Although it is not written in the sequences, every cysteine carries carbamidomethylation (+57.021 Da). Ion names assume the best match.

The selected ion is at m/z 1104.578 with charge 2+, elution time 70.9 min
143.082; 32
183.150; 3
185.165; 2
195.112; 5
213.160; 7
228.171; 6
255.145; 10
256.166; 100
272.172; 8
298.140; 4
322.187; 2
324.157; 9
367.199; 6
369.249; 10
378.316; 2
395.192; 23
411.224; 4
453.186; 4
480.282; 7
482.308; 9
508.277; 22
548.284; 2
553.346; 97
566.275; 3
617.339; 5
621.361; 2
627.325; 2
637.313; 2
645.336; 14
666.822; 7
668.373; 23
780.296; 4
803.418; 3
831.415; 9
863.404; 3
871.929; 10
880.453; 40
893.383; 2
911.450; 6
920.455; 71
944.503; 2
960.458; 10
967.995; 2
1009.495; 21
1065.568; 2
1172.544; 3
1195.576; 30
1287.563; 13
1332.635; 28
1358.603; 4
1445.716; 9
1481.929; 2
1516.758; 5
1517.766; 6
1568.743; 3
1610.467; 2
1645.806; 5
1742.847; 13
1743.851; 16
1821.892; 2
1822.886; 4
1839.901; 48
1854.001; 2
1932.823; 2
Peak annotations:
- b1, 143.082
- internal-PP, 195.112
- a2, 228.171
- y2-NH3, 255.145
- b2, 256.166
- y2, 272.172
- internal-PEA, 298.140
- internal-ALH, 322.187
- internal-PPE, 324.157
- b3, 369.249
- internal-PPEA, 395.192
- internal-PEAL, 411.224
- internal-HWE, 453.186
- y4, 482.308
- internal-PPEAL, 508.277
- internal-PEALH, 548.284
- y5, 553.346
- internal-LHWE, 566.275
- internal-PPEALH, 645.336
- y11^2+, 666.822
- y6, 668.373
- y15^2+, 871.929
- y8, 880.453
- y16-H2O^2+, 911.450
- y16^2+, 920.455
- y17-H2O^2+, 967.995
- y9, 1009.495
- y10, 1195.576
- y11, 1332.635
- y12, 1445.716
- y13, 1516.758
- y13 M+1, 1517.766
- y14, 1645.806
- y15, 1742.847
- y15 M+1, 1743.851
- y16-H2O, 1821.892
- y16-NH3, 1822.886
- y16, 1839.901
Ranked matches:
1. [Carbamyl]-VLLPPEALHWEPDDAPIPR (prob. 0.99)
Calculated mass: 2207.1375 Da
Bond coverage: 15 of 18
Source protein: Stabilin-1 (STAB1, Q9NY15)
Organism: Homo sapiens
Neutral mass: 2207.141 Da
Order not fixed by the main ion series: P12-D13, P16-I17, P18-R19

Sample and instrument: Species of origin: Homo sapiens. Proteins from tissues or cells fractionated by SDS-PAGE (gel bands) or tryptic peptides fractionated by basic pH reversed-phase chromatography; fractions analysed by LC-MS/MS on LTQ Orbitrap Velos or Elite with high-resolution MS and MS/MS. The sample: clinical group: histologically normal; time: adult; material: monocytes; extract: basic reversed-phase peptide fractionation; method: basic reversed-phase fractionation, LTQ Orbitrap Elite; fraction: 24. Peptides were produced with trypsin as the protease. Fragmented using HCD.